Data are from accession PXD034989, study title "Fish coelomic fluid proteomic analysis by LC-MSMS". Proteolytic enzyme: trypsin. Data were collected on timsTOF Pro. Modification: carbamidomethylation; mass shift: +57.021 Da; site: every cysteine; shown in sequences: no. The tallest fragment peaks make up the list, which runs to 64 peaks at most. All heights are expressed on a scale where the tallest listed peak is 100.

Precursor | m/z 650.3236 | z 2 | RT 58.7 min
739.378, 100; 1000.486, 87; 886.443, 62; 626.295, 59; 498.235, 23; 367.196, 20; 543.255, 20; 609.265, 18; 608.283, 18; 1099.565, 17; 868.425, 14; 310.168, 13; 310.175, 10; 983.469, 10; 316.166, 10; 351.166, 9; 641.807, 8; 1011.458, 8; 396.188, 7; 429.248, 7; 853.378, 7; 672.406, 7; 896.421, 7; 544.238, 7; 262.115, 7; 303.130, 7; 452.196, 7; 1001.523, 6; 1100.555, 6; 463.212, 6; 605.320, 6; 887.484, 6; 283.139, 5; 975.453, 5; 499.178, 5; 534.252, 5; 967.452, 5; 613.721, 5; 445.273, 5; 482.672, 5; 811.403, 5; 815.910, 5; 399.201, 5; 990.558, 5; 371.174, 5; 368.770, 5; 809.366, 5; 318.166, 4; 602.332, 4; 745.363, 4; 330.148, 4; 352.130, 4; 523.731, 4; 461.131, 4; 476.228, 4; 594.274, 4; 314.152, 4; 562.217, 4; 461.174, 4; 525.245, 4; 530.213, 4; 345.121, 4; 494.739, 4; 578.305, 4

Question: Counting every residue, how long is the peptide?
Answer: The peptide is 11 residues long.

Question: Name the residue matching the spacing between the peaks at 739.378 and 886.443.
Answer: Gap: 147.065 | Match: phenylalanine (F) | Residue mass: 147.068

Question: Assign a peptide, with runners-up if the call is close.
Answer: EAVNFIQMGYK (0.99)

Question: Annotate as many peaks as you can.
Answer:
- y2, 310.18
- y3, 367.20
- y4, 498.24
- y5, 626.30
- y6, 739.38
- y7, 886.44
- y8, 1000.49
- y9, 1099.57
- y5-NH3, 609.27
- y8-NH3, 983.47
- b4-H2O, 396.19
- b5-H2O, 543.26
- b5-NH3, 544.24
- p-NH3++, 641.81
- internal MGY, 352.13

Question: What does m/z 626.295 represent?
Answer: That's y5 at m/z 626.295, in other words the last 5 residues (QMGYK), charge 1+.

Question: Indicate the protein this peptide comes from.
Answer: LOW QUALITY PROTEIN: complement C3 (LOC106586139, A0A1S3PMF1, Salmo salar), residues 1030 to 1040; it is shared, with other genes numbering 1.

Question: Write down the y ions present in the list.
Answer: y2, y3, y4, y5, y6, y7, y8 and y9.

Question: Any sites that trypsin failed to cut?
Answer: No site was missed.